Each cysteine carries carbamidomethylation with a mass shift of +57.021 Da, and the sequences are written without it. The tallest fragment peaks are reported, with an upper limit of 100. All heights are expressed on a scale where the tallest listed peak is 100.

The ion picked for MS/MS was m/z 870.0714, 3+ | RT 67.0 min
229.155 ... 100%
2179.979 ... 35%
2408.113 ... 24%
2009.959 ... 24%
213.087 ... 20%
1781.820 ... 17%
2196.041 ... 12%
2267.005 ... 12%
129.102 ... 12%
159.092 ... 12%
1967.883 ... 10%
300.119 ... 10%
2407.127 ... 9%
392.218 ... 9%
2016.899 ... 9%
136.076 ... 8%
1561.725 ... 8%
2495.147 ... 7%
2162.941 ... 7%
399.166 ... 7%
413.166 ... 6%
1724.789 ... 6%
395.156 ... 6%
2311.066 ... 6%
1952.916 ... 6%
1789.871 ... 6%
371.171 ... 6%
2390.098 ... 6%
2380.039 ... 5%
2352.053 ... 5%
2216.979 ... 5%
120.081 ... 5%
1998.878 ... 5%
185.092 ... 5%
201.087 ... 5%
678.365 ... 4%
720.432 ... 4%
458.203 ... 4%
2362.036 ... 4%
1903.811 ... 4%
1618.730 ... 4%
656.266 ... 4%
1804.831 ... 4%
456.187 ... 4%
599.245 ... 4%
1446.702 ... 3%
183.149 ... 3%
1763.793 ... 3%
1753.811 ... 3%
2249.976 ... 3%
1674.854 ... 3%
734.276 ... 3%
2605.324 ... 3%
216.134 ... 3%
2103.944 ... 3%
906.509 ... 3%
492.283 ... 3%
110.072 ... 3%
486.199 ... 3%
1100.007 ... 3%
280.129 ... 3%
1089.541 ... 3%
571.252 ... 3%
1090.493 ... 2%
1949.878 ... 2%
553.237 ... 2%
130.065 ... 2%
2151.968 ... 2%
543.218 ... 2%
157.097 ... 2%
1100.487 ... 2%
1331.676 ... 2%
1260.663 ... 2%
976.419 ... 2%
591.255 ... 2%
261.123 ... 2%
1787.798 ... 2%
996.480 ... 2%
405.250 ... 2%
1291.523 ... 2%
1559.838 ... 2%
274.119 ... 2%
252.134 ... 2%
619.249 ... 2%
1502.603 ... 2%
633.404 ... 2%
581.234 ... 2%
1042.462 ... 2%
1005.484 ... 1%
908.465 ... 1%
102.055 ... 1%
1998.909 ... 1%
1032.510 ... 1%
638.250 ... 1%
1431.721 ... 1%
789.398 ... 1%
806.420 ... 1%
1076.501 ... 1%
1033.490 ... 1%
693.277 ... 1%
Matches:
- [+42.0106]-ASPDWGYDDKNGPEQWSKLYPI, 99%
PTMs: acetylation on the N-terminus
Molecular formula: C120H166N28O38
Error: +0.2 ppm
Bonds covered: 16 of 21
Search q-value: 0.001
Source protein: Carbonic anhydrase 1 (CA1, P00915)
Residues: 2-23
Organism: Homo sapiens
Assignments: y2 229.155; y3 392.218; y5 633.404; y6 720.432; y7 906.509; y10 1260.663; y12 1431.721; y14 1674.854; y15 1789.871; y17 2009.959; y17 2+ 1005.484; y18 2196.041; y19 2311.066; y20 2408.113; y21 2495.147; b2 201.087; b4 413.166; b5 599.245; b6 656.266; b11 1291.523; b19 2216.979; b20 2380.039; y17-H2O 2+ 996.480; y20-H2O 2390.098; b3-H2O 280.129; b4-H2O 395.156; b5-H2O 581.234; b6-H2O 638.250; b19-NH3 2+ 1100.487; b20-H2O 2362.036; a5 571.252; a20 2352.053; internal-SP-CO 157.097; internal-SP 185.092; internal-PD 213.087; internal-SK 216.134; internal-YP 261.123; internal-WS 274.119; internal-SPD 300.119; internal-PDW 399.166; internal-KLY 405.250; internal-PDWG 456.187; internal-SPDW 486.199; internal-SKLY 492.283; internal-PDWGY 619.249; internal-PDWGYD 734.276; imm(E) 102.055; imm(Y) 136.076; imm(W) 159.092

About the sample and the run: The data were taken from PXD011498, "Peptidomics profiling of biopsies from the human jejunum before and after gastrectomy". Organism of origin: Homo sapiens. Recorded for this sample: material: jejunum biopsy tissue; extract: peptides, guanidine HCl homogenate, acetonitrile precipitation, HLB solid phase extraction, reduced and alkylated. The peptides were analyzed without enzymatic digestion. MS instrument: Q Exactive.